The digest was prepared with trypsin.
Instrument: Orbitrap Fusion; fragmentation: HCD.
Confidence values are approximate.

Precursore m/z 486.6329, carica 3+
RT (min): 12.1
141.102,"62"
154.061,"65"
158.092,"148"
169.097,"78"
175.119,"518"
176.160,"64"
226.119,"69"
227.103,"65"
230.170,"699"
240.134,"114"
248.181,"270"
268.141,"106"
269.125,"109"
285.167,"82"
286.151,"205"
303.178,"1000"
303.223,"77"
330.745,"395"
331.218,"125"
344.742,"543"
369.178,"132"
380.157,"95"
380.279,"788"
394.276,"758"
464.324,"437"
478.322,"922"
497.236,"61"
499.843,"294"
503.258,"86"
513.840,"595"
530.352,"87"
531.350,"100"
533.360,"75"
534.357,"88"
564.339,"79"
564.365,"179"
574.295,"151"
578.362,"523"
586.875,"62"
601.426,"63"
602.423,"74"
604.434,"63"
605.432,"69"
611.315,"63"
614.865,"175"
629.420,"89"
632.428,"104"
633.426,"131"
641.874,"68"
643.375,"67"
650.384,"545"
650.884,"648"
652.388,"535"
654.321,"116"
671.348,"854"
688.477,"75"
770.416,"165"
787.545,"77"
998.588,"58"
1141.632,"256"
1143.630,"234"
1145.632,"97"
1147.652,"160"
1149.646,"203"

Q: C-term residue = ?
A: Arginine (R).

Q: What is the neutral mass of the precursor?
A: Using (m/z − 1.00728) × 3, the mass is 1456.877 Da.

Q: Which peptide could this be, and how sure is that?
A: [+229.1629]-TK[+229.1629]VPAAEQR (high)

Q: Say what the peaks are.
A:
303.178: y2
478.322: b5 2+
671.348: y6
394.276: b3 2+
230.170: tag ion
513.840: b6 2+
344.742: b2 2+
578.362: b7 2+
175.119: y1
286.151: y2-NH3
770.416: y7
574.295: y5
158.092: y1-NH3
369.178: internal PAAE
331.218: b1
654.321: y6-NH3
240.134: internal PAA
503.258: y4
285.167: y2-H2O
564.339: y8 2+
169.097: internal PA
303.223: a1
787.545: b3
688.477: b2
141.102: internal PA-CO
497.236: internal PAAEQ

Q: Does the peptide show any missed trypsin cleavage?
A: 1 altogether: after K2.

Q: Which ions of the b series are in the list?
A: b1, b2, b3, b5, b6 and b7.

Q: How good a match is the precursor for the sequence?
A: m/z calculated: 486.6329. Resulting error: +0.1 ppm.

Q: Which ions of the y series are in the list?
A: y1, y2, y4, y5, y6, y7 and y8.